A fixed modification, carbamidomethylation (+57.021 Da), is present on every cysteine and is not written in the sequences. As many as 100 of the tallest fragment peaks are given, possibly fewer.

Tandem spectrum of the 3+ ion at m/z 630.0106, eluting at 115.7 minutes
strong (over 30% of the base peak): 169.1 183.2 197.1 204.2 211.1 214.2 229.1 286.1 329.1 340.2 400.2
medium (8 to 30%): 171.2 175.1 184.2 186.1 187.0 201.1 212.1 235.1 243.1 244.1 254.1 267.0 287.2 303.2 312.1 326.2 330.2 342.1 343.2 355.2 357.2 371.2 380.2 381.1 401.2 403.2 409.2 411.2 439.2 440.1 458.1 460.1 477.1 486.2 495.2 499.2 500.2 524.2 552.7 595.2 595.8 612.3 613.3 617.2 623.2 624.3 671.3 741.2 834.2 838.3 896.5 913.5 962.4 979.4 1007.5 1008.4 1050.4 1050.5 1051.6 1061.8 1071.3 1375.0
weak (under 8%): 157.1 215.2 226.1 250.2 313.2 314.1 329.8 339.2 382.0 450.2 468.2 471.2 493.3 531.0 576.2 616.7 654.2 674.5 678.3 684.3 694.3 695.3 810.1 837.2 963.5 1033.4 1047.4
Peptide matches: {"[Carbamyl]-GLDVKDLEHPIEVPVGK": 0.80}
Observed mass: 1887.010 Da
Identified fragments: 204.2: y2, 303.2: y3, 400.2: y4, 499.2: y5, 250.2: y5^2+, 741.2: y7, 371.2: y7^2+, 552.7: y10^2+, 214.2: b2, 329.1: b3, 671.3: b6, 913.5: b8, 1050.4: b9, 695.3: b12^2+, 187.0: y2-NH3, 286.1: y3-NH3, 654.2: b6-NH3, 1033.4: b9-NH3, 186.1: a2 or y2-H2O, 838.3: y8 or y15^2+, 401.2: y4 13C

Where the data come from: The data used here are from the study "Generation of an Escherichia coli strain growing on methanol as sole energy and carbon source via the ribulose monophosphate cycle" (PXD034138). Organism of origin: Escherichia coli. Proteins were digested with trypsin. The spectra were recorded on Orbitrap Fusion Lumos. Low-resolution MS/MS; allow 0.5 m/z on fragment masses.